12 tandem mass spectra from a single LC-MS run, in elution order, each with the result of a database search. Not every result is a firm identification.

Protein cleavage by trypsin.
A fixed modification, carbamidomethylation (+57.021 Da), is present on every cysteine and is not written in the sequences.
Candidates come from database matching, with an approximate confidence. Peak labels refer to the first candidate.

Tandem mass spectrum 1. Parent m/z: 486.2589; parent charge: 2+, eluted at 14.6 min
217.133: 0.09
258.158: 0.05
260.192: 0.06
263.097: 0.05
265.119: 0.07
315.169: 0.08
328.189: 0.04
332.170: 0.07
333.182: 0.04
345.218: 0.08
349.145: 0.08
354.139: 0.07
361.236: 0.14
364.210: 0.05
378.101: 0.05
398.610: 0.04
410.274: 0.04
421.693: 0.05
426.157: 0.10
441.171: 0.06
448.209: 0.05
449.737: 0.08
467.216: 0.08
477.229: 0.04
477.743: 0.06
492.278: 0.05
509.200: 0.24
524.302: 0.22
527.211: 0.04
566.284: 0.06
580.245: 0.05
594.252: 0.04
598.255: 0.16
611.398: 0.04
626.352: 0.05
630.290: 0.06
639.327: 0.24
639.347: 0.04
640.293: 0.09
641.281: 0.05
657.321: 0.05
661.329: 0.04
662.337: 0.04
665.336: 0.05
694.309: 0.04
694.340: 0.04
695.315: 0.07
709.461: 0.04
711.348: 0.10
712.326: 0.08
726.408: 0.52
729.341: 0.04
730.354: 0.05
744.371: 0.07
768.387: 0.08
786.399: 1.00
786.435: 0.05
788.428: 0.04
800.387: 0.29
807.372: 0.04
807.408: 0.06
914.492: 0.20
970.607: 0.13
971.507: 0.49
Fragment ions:
y2: 260.192
y3: 361.236
y4: 524.302
y5: 639.327
y6: 786.399
y7: 914.492
b4: 448.209
b6: 712.326
y6-H2O: 768.387
b5-NH3: 594.252
b6-H2O: 694.309
b7-H2O: 807.408
precursor-NH3++: 477.743
precursor: 971.507
int. FDYT: 527.211
Likeliest peptide: GKFDYTLK [99%]

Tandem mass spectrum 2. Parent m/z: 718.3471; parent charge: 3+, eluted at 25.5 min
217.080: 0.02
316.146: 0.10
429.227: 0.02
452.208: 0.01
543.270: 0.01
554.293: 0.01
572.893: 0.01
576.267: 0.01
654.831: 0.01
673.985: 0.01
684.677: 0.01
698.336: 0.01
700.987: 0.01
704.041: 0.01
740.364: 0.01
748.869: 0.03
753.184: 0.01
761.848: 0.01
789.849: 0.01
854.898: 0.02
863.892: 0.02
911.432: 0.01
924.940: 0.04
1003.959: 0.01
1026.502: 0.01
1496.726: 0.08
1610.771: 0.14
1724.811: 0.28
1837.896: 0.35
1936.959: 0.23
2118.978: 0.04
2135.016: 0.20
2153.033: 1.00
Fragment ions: nothing assigned
Likeliest peptide: unknown

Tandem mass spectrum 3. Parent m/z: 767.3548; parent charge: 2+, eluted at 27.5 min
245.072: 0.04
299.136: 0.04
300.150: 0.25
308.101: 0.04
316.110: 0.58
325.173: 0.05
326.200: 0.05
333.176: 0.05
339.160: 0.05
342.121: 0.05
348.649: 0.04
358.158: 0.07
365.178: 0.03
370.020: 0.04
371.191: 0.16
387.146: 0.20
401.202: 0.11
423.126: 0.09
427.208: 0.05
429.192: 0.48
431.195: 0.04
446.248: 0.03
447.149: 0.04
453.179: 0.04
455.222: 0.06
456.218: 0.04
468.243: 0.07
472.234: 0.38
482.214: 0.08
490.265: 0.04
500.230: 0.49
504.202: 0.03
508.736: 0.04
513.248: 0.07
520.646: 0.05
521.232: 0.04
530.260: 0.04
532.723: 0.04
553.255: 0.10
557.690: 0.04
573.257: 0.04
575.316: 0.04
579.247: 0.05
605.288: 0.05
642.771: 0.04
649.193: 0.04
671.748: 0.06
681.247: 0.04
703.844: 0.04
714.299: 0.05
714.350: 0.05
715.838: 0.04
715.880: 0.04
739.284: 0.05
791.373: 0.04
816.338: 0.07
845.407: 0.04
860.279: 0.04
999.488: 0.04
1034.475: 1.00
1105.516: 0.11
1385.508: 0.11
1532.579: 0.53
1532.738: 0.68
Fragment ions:
y4: 521.232
y9: 1034.475
y10: 1105.516
y10++: 553.255
b3: 316.110
b4: 429.192
b5: 500.230
y4-NH3: 504.202
y9-H2O++: 508.736
b5-H2O: 482.214
a5: 472.234
int. DLA: 300.150
int. EDL: 358.158
Likeliest peptide: AEDLAPSETVQMDK [40%]; alternatively another sequence or form [60%]

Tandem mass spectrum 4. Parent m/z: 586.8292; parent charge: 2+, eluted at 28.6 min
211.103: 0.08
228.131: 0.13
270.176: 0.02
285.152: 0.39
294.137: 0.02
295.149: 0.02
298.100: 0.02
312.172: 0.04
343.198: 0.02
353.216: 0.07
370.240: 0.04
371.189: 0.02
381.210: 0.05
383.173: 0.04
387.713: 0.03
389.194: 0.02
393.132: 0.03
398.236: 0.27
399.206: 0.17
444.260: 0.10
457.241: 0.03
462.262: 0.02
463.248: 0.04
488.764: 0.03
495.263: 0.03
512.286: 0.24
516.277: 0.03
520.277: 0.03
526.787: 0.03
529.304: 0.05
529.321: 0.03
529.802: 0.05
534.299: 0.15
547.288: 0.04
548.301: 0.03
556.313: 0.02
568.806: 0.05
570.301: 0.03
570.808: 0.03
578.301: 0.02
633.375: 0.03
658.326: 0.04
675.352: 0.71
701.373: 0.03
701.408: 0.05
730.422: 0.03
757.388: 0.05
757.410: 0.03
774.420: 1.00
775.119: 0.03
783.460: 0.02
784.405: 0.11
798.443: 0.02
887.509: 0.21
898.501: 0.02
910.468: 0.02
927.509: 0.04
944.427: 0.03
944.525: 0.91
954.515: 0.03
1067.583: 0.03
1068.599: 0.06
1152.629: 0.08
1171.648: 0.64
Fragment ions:
y2: 312.172
y3: 399.206
y4: 512.286
y5: 675.352
y6: 774.420
y6++: 387.713
y7: 887.509
y7++: 444.260
y8: 944.525
y9++: 529.304
b2: 228.131
b3: 285.152
b4: 398.236
y2-NH3: 295.149
y4-NH3: 495.263
y5-NH3: 658.326
y6-NH3: 757.410
y8-NH3: 927.509
b2-NH3: 211.103
b4-NH3: 381.210
a4: 370.240
precursor: 1171.648
int. GIV: 270.176
int. VYIS: 463.248
y9++ M+1: 529.802
Likeliest peptide: NLGIVYISHR at M+1 [99%]

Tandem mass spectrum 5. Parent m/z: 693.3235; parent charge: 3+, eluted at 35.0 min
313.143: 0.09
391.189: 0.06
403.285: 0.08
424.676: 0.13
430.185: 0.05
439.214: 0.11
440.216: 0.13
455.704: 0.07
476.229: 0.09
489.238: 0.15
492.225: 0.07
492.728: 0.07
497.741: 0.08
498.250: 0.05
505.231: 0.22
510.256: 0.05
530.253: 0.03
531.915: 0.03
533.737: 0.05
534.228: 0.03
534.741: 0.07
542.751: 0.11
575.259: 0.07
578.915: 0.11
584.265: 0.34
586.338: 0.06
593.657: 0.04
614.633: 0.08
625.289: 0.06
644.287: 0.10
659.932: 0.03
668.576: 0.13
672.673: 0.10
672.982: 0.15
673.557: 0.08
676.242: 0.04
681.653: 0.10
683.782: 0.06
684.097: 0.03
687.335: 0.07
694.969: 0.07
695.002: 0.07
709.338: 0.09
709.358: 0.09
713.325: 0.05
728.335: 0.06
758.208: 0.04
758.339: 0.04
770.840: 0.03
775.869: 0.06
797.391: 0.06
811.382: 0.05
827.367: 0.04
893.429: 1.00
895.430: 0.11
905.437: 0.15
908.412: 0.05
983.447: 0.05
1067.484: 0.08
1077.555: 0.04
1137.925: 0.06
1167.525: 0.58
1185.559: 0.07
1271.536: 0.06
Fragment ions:
y3: 439.214
y4: 510.256
y7: 709.358
y9: 893.429
y10++: 497.741
b9: 983.447
b9++: 492.225
b10++: 542.751
b11: 1185.559
y10-NH3++: 489.238
y13-H2O++: 625.289
b8-H2O: 908.412
b10-NH3: 1067.484
b10-H2O++: 533.737
b10-NH3++: 534.228
b11-H2O: 1167.525
b11-H2O++: 584.265
b16-H2O++: 775.869
b17-H2O++: 811.382
precursor-H2O+++: 687.335
b9++ M+1: 492.728
Likeliest peptide: SAFKDYVDGTTPSGAAAYEK [80%]; alternatively another sequence or form [20%]

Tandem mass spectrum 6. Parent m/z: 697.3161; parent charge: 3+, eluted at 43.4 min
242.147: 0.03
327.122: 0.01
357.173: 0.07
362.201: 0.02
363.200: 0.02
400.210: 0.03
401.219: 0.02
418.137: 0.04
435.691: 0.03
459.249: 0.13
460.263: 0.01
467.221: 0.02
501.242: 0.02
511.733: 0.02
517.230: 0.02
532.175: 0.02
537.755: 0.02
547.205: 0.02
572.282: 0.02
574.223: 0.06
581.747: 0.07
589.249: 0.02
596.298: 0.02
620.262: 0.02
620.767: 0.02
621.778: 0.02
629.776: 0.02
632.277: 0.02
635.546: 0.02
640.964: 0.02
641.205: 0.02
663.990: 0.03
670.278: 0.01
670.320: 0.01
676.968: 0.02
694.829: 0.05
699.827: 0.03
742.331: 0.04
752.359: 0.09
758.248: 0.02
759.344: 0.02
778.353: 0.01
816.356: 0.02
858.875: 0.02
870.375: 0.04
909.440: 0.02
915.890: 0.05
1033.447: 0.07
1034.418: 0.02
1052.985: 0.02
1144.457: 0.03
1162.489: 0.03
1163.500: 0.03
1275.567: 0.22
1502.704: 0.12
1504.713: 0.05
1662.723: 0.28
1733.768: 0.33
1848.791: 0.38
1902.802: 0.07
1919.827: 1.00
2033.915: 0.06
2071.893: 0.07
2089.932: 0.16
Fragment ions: nothing assigned
Likeliest peptide: unassigned

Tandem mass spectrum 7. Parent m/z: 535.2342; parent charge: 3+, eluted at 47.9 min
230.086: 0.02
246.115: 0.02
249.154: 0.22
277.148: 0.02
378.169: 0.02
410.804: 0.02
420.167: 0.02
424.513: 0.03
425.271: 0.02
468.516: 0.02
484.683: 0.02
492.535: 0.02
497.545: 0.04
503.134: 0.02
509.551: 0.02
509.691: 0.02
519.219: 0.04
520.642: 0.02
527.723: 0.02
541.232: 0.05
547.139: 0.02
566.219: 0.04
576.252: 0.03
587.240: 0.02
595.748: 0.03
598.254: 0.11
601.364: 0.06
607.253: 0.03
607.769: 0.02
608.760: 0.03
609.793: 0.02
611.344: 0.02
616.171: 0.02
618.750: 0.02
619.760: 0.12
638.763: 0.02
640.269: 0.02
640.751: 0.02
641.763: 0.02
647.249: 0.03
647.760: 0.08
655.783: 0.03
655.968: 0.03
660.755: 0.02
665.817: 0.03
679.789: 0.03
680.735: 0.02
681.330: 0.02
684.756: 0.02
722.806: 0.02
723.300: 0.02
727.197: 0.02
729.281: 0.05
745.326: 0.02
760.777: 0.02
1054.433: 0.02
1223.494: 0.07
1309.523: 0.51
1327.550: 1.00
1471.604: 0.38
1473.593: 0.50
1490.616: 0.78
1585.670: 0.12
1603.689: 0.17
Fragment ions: nothing assigned
Likeliest peptide: no peptide assigned

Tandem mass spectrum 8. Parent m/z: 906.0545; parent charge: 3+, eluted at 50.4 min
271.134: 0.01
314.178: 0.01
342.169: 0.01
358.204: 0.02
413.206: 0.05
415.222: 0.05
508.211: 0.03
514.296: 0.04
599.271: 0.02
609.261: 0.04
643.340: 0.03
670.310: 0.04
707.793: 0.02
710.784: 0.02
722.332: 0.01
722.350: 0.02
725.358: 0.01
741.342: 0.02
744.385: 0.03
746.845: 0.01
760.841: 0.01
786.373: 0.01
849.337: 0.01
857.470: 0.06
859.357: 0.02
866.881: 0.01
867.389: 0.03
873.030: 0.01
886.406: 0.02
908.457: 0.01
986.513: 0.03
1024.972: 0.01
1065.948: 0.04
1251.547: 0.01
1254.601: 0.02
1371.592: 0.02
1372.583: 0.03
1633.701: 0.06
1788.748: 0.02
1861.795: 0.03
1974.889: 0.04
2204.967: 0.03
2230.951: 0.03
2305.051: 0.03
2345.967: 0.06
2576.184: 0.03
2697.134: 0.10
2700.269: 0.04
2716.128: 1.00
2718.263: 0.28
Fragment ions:
y6: 722.350
y21: 2345.967
y23++: 1251.547
b5: 508.211
b6: 609.261
y7-H2O: 867.389
Likeliest peptide: VDGVDTATNYANNGGSSWYITSNCK with a sodium ion in place of a proton (+21.982 Da); the site is not settled [40%]; alternatively another sequence or form [60%]

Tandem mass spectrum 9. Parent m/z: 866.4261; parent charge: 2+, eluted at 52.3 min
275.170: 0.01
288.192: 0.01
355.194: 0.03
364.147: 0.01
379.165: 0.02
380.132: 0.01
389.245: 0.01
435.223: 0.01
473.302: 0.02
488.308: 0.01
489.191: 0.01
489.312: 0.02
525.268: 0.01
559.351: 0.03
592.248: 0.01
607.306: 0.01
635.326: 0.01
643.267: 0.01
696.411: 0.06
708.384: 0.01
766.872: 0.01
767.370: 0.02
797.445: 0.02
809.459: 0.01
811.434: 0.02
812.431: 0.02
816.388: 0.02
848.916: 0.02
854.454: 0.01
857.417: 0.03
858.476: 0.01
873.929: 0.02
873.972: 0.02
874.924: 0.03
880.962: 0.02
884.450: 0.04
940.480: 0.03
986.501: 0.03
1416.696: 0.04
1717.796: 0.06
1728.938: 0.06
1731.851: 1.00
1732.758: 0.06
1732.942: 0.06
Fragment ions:
y3: 389.245
y4: 488.308
y5: 559.351
y6: 696.411
y7: 811.434
y8: 940.480
y11++: 635.326
y12: 1416.696
precursor-H2O++: 857.417
Likeliest peptide: TVDFDTLEDHAVTIR [90%]

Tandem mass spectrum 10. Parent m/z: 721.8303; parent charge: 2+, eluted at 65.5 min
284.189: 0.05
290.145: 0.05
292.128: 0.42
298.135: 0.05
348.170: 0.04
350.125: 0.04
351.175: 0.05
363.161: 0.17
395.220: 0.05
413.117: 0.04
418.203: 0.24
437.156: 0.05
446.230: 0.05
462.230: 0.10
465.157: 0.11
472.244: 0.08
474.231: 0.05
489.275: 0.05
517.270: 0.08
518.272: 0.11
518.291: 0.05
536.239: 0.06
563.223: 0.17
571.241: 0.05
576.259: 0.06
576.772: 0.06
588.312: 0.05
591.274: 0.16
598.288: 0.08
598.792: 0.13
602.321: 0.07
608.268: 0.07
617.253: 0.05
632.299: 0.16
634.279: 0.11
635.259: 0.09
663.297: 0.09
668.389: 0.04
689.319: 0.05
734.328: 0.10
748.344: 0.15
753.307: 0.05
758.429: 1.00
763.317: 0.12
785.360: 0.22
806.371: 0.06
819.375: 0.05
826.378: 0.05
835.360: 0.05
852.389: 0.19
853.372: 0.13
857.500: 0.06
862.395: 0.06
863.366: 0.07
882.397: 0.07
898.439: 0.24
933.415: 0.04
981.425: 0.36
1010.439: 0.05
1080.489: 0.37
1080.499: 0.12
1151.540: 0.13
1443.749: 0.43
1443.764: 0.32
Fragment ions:
y2: 292.128
y3: 363.161
y4: 462.230
y5: 591.274
b3: 290.145
b4: 418.203
b5: 517.270
b6: 632.299
b7: 689.319
b8: 852.389
b9: 981.425
b10: 1080.499
b11: 1151.540
b8-NH3: 835.360
a5: 489.275
int. DGYE: 465.157
Likeliest peptide: AFAQVDGYEVALC [99%]

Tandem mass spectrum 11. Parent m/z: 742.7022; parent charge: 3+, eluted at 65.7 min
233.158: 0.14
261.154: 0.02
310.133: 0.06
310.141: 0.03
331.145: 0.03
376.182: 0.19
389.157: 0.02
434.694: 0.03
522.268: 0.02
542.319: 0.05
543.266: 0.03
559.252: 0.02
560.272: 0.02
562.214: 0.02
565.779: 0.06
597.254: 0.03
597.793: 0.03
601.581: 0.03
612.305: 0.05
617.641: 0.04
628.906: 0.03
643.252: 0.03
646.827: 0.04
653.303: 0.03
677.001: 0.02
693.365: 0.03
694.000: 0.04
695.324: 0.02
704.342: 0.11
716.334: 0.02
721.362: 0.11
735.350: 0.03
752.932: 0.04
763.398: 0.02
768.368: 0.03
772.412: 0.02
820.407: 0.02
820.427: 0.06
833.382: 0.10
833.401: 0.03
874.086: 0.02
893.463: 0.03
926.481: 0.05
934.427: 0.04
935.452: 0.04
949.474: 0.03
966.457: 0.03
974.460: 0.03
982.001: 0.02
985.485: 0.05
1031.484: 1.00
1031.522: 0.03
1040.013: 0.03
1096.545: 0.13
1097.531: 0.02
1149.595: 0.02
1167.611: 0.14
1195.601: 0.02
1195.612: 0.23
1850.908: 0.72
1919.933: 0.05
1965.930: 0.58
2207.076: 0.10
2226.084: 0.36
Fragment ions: nothing assigned
Likeliest peptide: no reliable match

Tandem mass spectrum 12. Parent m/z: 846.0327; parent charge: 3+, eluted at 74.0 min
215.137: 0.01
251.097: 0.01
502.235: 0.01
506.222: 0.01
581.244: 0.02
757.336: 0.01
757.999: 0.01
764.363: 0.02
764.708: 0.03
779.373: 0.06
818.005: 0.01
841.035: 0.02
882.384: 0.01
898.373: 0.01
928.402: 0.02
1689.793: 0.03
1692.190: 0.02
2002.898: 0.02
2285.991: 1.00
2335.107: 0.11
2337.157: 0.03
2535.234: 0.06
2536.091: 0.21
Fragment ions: nothing assigned
Likeliest peptide: unknown